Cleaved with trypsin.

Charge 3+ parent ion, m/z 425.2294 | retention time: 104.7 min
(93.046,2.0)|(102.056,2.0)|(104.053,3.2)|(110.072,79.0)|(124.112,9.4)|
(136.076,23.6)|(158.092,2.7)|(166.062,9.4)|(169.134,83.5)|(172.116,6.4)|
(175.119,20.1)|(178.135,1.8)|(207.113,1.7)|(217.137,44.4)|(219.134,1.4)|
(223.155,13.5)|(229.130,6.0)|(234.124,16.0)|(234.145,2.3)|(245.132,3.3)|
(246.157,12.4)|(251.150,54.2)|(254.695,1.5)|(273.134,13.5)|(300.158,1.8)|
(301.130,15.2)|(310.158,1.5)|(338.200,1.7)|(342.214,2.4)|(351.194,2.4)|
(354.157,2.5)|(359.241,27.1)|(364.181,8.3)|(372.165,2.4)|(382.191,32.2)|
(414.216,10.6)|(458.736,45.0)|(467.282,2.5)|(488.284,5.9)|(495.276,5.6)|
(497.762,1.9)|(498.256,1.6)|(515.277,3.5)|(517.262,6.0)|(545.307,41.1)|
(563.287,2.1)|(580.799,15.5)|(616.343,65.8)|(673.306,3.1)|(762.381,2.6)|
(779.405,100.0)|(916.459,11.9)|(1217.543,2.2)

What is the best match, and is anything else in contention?
#1 LMLHYAGELAR	99%

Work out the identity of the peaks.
[(102.056, "immonium E"), (104.053, "immonium M"), (110.072, "immonium H"), (136.076, "immonium Y"), (158.092, "y1-NH3"), (175.119, "y1"), (217.137, "a2"), (223.155, "int. LH-CO"), (229.130, "y2-NH3"), (245.132, "b2"), (246.157, "y2"), (251.150, "int. LH"), (273.134, "int. HY-CO"), (300.158, "y6-NH3++"), (301.130, "int. HY"), (342.214, "y3-NH3"), (359.241, "y3"), (372.165, "int. HYA"), (382.191, "int. MLH"), (414.216, "int. LHY"), (458.736, "y8++"), (467.282, "a4"), (488.284, "y4"), (495.276, "b4"), (515.277, "y9++"), (545.307, "y5"), (580.799, "y10++"), (616.343, "y6"), (762.381, "y7-NH3"), (779.405, "y7"), (916.459, "y8")]